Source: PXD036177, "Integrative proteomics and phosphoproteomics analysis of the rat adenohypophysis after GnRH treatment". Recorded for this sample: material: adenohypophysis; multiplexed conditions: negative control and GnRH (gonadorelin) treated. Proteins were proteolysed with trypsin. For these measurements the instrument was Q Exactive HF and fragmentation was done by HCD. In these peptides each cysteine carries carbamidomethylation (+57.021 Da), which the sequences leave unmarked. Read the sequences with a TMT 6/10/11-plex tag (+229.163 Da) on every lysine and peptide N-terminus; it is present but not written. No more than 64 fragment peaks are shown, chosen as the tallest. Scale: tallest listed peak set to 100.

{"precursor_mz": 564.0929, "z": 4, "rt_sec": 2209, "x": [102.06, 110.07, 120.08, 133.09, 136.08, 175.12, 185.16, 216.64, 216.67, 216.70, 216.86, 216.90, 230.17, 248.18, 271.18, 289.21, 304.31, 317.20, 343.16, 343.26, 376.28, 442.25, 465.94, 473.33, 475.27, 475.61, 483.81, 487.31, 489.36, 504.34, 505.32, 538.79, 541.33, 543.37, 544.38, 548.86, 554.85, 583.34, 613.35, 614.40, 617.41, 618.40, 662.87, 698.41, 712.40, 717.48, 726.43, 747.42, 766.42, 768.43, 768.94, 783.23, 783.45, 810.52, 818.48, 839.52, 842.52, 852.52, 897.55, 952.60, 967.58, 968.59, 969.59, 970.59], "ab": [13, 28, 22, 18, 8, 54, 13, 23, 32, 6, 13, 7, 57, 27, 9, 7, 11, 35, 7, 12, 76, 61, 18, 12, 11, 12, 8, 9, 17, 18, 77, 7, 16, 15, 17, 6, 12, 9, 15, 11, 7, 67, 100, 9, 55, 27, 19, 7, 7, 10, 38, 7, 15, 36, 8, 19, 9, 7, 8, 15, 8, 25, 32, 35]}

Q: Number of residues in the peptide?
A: It has 13 residues.

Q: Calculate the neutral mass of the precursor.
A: Using (m/z − 1.00728) × 4, the mass is 2252.342 Da.

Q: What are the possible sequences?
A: LKEHDQDVLVLEK
Estimated probability: 0.99

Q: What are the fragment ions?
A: 376.28: y1 | 505.32: y2 | 618.40: y3 | 717.48: y4 | 475.61: y10+++ | 343.26: b1 | 483.81: b4++ | 541.33: b5++ | 662.87: b7++ | 442.25: b7+++ | 712.40: b8++ | 475.27: b8+++ | 768.94: b9++ | 818.48: b10++ | 487.31: y2-H2O | 343.16: int. QDV | 102.06: imm E | 110.07: imm H | 230.17: whole tag

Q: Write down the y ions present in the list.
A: y1, y2, y3, y4 and y10.

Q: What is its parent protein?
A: Rap guanine nucleotide exchange factor 4 (Rapgef4, D3KR63), residues 467 to 479.

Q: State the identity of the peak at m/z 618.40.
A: The peak at m/z 618.40 is y3: the last 3 residues (LEK), charge 1+.